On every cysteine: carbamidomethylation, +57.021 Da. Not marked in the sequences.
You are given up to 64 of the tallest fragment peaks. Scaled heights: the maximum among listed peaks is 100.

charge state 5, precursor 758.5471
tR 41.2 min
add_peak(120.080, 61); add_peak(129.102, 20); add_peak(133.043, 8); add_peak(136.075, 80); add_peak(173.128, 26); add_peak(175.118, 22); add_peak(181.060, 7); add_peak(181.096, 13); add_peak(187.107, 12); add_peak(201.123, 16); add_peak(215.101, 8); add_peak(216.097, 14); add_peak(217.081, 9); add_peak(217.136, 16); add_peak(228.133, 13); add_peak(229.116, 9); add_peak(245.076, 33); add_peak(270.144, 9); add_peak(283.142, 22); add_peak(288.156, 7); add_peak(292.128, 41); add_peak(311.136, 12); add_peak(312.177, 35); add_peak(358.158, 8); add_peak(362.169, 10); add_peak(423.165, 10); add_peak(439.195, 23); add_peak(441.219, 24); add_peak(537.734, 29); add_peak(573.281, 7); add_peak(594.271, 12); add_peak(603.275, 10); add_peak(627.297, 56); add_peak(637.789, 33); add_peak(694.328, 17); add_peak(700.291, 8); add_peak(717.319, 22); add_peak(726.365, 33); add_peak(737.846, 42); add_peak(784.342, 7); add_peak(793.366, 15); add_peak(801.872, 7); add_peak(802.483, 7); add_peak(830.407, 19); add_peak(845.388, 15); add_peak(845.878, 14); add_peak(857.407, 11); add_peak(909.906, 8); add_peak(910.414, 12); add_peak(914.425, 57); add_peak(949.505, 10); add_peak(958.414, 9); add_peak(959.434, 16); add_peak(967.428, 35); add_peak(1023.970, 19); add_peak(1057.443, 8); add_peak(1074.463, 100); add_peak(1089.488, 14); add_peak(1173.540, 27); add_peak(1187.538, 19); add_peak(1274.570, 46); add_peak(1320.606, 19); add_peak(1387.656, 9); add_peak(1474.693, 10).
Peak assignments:
mz,ion
1074.463,b9
136.075,immonium Y
120.080,immonium F
914.425,y7
627.297,y4
1274.570,y10
737.846,y12++
292.128,internal YQ
312.177,y2
967.428,y16++
245.076,internal ED
637.789,y10++
726.365,y5
537.734,b9++
1173.540,b10
173.128,internal SL-CO
441.219,y3
439.195,internal FYQ
717.319,b6
175.118,y1
283.142,internal FY-CO
1320.606,b11
1187.538,y9
1023.970,y17++
830.407,b7
694.328,y11++
201.123,internal SL
959.434,b8
793.366,y13-NH3++
845.388,y14++
1089.488,y18++
216.097,internal SQ
228.133,internal NL
187.107,internal DV-CO
594.271,y9++
311.136,internal FY
910.414,y15++ isotope
857.407,y6
362.169,internal DVF
423.165,internal YQM
603.275,b5
1474.693,y12
217.081,internal ES
958.414,y16-H2O++
229.116,internal ID
270.144,internal SLS-H2O
1387.656,y11
700.291,b6-NH3
358.158,internal LED
1057.443,b9-NH3
215.101,internal DV
909.906,y15++
133.043,immonium C(cam)
801.872,y13++
288.156,internal SLS
Suggested sequence: VKDMENLEDVFYQMIDESQSLSLCGMVWEHR
ID confidence: very high, 98%
Lower-ranked matches: none found
Precursor mass error: +0.0 ppm; Explained intensity: 92%; Bond coverage: 24 of 30; From protein: Complement factor B (CFB, P00751); Position in protein: 455-485; Species: Homo sapiens; Observed mass: 3787.699 Da

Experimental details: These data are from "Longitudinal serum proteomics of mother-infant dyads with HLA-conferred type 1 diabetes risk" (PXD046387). Source organism: Homo sapiens. Serum proteomes were profiled longitudinally in mother-infant dyads with HLA-conferred type 1 diabetes susceptibility, where infants were weaned to extensively hydrolyzed or regular infant formula. Maternal samples were taken in pregnancy, at delivery and postpartum, and infant samples from cord blood onward, to study feeding effects, dyad correlations and perinatal and age-related changes. Recorded for this sample: material: serum; clinical group: HLA-conferred type 1 diabetes risk; time: time of delivery. The proteins had been digested by trypsin. The peptide ions were fragmented by HCD; the mass spectrometer was Q Exactive HF.